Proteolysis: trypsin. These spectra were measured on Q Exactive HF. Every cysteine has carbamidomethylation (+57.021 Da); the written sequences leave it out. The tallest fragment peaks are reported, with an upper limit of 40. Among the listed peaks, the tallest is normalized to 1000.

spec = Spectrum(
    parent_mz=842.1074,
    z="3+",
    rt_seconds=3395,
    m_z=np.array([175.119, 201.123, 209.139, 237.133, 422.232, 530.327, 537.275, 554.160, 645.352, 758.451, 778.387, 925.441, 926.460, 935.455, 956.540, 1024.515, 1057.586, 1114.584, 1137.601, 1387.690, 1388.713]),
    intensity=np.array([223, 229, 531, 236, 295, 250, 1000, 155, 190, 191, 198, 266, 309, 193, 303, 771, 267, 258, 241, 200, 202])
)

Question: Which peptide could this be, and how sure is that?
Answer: HVTAQPGSFVIDTNTIPTDLLER - 0.99

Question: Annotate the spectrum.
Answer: y1 = 175.119, internal VT = 201.123, a2 = 209.139, b2 = 237.133, y7^2+ = 422.232, y4 = 530.327, b5 = 537.275, y5 = 645.352, b8 = 778.387, b9 = 925.441, y8 = 956.540, b10 = 1024.515, y9 = 1057.586, b11 = 1137.601, y12 = 1387.690